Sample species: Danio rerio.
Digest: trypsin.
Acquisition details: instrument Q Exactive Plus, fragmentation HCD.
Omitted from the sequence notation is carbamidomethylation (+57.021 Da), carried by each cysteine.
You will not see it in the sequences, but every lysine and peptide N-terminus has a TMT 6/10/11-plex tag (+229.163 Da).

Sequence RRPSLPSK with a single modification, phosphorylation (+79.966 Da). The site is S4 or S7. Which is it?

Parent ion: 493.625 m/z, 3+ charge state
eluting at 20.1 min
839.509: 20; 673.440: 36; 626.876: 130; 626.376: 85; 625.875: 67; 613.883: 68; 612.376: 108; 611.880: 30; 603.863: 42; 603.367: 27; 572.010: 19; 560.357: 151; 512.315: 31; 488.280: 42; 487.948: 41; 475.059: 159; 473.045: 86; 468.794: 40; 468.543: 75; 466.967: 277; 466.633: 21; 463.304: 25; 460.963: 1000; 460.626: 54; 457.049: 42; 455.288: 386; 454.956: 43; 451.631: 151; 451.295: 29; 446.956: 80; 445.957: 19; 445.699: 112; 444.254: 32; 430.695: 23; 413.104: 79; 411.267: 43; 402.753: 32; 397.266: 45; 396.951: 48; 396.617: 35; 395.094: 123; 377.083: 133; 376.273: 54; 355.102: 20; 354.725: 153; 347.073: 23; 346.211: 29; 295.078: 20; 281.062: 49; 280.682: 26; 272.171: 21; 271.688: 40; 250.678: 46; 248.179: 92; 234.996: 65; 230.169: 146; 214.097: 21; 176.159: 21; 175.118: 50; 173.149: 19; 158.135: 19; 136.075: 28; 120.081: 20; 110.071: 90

The modification is on S4: RRPS(+79.97)LPSK. The observation of y3++ at 280.682, y3 at 560.357 and y4 at 673.440 is consistent with S4 and inconsistent with S7.

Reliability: 0.99
Fragment matches: 376.27 is y1 | 463.30 is y2 | 560.36 is y3 | 280.68 is y3++ | 673.44 is y4 | 271.69 is b2++ | 272.17 is y3-NH3++ | 839.51 is y6-H3PO4 | 354.73 is b4-H3PO4++ | 411.27 is b5-H3PO4++ | 460.96 is parent-H3PO4+++ | 487.95 is parent-NH3+++ | 230.17 is tag ion | 488.28 is parent-NH3+++ isotope